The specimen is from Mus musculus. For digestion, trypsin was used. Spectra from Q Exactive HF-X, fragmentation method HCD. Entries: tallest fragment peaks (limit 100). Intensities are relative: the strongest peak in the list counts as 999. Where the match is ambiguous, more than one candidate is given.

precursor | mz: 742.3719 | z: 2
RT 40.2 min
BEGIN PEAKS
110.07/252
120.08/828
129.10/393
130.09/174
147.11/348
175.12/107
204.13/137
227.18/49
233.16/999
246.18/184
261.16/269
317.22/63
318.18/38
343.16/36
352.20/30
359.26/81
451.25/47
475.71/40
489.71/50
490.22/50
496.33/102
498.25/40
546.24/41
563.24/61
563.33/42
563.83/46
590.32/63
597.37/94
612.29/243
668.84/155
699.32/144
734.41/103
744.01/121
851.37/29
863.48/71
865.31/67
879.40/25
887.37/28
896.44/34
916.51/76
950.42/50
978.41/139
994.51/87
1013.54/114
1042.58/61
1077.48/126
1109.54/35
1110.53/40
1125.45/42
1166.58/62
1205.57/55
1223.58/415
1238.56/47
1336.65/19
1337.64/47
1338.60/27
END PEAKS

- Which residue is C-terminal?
  K, lysine.

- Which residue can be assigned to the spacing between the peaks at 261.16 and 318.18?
  It works out to 57.02, which fits glycine (G) (residue mass 57.02).

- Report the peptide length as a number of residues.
  13 amino acid residues.

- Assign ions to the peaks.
  * 147.11 = y1 +K
* 246.18 = y2 +V
* 359.26 = y3 +L
* 496.33 = y4 +H
* 597.37 = y5 +T
* 863.48 = y7 +EH
* 994.51 = y8 +M
* 1109.54 = y9 +D
* 1223.58 = y11 +GG
* 612.29 = y11++
* 668.84 = y12++ +L
* 261.16 = b2 +FL
* 318.18 = b3 +G
* 887.37 = b8
* 563.24 = b10++ +TH
* 1238.56 = b11 +L
* 1337.64 = b12 +V
* 129.10 = y1-H2O
* 130.09 = y1-NH3
* 1205.57 = y11-H2O
* 233.16 = a2
* 343.16 = int LGGD
* 352.20 = int THL
* 110.07 = imm(H)
* 120.08 = imm(F)
* 1110.53 = y9 M+1

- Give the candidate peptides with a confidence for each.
  FLGGDMEHTHLVK
Reliability: 99%